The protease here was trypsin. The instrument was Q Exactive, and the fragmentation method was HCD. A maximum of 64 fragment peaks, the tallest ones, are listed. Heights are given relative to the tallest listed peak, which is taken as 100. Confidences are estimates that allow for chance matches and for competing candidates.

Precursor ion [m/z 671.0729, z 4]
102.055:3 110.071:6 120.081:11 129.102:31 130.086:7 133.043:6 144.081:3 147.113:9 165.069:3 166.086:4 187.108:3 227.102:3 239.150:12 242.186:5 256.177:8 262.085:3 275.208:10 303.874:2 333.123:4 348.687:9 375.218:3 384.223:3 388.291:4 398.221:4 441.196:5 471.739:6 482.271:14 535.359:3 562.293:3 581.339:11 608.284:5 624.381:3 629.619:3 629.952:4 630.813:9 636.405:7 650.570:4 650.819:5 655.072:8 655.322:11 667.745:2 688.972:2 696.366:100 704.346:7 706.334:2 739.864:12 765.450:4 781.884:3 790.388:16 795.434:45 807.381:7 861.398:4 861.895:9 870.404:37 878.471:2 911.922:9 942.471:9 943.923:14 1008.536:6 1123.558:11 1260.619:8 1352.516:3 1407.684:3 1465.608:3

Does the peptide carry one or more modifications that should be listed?
Yes, it carries oxidation on M8 and carbamidomethylation on C9.

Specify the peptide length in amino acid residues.
22 amino acid residues.

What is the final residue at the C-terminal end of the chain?
The residue is lysine (K).

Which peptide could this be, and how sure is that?
VRPEVDVM(+15.99)C(+57.02)TAFHDNEETFLKK
Estimated confidence: very strong, 99%

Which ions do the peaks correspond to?
ion	m/z
imm E	102.055
imm H	110.071
b2-NH3^2	120.081
y1-H2O	129.102
y1-NH3	130.086
imm C(cam)	133.043
y1	147.113
int. PE	227.102
b2-NH3	239.150
int. LK	242.186
b2	256.177
int. C(+57.02)T	262.085
y2	275.208
int. C(+57.02)TA	333.123
b6^2	348.687
y3	388.291
b7^2	398.221
int. PEVD	441.196
b8^2	471.739
b4	482.271
y4	535.359
b5	581.339
y15^3	629.619
y15^3+i	629.952
y10^2	630.813
y5	636.405
precursor-CH4SO^4	655.072
precursor-CH4SO^4+i	655.322
b6	696.366
y11^2	704.346
y12^2	739.864
y6	765.450
y13^2	790.388
b7	795.434
y21^3	861.398
y14-NH3^2	861.895
y14^2	870.404
b8-CH4SO	878.471
y15-CH4SO^2	911.922
b8	942.471
y15^2	943.923
y8	1008.536
y9	1123.558
y10	1260.619
y11	1407.684

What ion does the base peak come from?
At m/z 696.366: b6, corresponding to the first 6 residues (VRPEVD), charge 1+.

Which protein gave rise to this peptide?
Albumin (ALB, P02768), residues 140 to 161.